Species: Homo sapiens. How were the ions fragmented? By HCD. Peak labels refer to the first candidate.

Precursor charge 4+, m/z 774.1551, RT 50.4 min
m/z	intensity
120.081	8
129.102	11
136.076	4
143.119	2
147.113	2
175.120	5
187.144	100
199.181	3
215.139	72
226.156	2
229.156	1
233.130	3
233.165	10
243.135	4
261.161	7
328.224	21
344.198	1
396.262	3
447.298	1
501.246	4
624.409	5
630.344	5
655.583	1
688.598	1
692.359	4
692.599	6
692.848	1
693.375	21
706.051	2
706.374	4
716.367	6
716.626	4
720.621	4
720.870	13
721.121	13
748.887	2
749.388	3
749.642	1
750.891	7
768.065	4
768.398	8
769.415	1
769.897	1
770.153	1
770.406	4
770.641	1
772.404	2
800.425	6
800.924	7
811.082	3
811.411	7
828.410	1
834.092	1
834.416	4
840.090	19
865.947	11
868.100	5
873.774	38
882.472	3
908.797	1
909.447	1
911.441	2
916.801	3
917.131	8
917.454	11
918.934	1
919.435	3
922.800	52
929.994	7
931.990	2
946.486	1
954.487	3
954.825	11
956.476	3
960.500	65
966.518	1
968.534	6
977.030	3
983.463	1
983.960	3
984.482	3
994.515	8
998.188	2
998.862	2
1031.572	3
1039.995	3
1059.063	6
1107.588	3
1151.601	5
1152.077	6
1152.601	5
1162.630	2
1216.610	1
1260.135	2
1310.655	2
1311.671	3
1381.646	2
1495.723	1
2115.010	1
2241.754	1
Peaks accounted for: 120.081: immonium F, 187.144: a2, 215.139: b2, 233.165: int. LF-CO, 261.161: int. LF, 328.224: b3, 706.051: y17^3, 720.621: y24^4, 720.870: y24^4 M+1, 721.121: y24^4 M+2, 748.887: y25^4, 768.065: y19^3, 768.398: y19^3 M+1, 769.897: p-NH3^4, 770.153: p-NH3^4 M+1, 770.406: p-NH3^4 M+2, 811.082: y20^3, 811.411: y20^3 M+1, 840.090: y21^3, 865.947: y14^2, 873.774: y22^3, 922.800: y23^3, 929.994: y15^2, 960.500: y24^3, 968.534: y8, 994.515: y16^2, 998.188: y25^3, 1151.601: y19^2
Shortlist:
1. TLLFTSEGEKEKRMVDNFRPLQPLMN, 90%
Chemical formula: C136H221N37O41S2
Monoisotopic mass: 3092.5787 Da
Error: +4.1 ppm
Cleavages seen: 12 of 25
Precursor neutral mass: 3092.591 Da
Residues whose order the peaks leave open: G8-E9, R13-F18, R19-N26